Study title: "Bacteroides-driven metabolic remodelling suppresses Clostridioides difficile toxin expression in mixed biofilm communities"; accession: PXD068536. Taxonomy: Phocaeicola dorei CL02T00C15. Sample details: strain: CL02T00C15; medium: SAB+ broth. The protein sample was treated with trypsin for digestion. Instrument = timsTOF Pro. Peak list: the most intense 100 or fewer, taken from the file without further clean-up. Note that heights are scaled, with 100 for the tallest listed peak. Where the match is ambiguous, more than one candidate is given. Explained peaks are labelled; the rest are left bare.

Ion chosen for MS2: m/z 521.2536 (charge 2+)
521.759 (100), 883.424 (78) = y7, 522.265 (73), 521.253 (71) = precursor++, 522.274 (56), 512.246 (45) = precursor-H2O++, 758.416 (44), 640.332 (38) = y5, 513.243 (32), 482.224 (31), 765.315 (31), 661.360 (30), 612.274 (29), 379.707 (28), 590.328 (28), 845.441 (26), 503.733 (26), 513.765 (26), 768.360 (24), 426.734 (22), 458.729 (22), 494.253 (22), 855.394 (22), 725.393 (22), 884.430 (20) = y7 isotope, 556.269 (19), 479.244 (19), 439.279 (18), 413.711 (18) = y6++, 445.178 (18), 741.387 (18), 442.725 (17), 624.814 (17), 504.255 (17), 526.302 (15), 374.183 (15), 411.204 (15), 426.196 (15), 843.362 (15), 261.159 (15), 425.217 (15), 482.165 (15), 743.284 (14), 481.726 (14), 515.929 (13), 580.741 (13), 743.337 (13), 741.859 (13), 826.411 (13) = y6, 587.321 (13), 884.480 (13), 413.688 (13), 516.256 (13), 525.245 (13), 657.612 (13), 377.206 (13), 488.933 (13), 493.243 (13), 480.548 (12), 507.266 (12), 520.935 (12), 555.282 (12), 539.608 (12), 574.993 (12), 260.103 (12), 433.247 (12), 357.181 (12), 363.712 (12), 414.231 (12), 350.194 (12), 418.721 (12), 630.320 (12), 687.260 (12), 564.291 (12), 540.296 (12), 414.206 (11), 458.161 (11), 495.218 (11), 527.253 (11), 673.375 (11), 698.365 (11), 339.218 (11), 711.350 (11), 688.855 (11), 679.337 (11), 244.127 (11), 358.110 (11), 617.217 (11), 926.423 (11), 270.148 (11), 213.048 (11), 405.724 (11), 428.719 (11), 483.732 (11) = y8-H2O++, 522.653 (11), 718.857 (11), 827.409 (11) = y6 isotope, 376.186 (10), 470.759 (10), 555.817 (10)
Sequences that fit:
1. GTGWDSYKK | good, 90%
Modified residues: none
Elemental formula: C47H68N12O15
Intensity explained: 16%
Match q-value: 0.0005
Order not shown by the fragments: G1-T2, D5-K9